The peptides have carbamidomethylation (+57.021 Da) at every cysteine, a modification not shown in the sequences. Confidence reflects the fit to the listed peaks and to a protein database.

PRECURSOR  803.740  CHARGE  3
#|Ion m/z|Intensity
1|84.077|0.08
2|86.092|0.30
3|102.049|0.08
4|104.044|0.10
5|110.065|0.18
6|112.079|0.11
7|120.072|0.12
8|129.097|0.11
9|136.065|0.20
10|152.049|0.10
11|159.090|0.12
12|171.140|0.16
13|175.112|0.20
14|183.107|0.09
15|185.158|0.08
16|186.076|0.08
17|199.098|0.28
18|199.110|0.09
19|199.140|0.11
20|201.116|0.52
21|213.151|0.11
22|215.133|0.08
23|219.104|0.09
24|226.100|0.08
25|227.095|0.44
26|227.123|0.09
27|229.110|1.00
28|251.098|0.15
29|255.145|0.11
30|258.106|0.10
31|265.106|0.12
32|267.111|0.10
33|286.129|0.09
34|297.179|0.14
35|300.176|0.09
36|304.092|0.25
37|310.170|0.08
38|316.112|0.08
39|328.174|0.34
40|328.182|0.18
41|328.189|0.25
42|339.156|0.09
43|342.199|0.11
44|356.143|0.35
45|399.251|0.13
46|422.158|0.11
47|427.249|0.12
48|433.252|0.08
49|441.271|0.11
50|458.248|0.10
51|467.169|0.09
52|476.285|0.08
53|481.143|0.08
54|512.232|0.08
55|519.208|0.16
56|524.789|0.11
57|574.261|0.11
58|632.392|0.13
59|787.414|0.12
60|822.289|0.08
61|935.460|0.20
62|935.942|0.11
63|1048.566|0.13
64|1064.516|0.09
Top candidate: VEVVIPEEYMGDIMGDITSRR - good, 90%
Chemical formula: C103H169N27O35S2; Monoisotopic mass: 2408.1716 Da; Share of listed intensity explained: 17%; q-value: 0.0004; Species: Bacillus subtilis
Peak identities: {"201.116": "y(3)-NH3^2", "310.170": "b(3)-H2O", "328.189": "b(3)", "427.249": "b(4)", "524.789": "y(9)^2", "632.392": "y(5)", "787.414": "y(7)-NH3", "935.460": "y(8)", "1048.566": "y(9)"}

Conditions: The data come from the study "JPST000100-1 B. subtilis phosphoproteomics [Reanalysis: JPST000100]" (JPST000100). Organism(s): Bacillus subtilis. Sample details: extract: phosphopeptide enrichment. enzyme=trypsin. Recorded on TripleTOF 5600.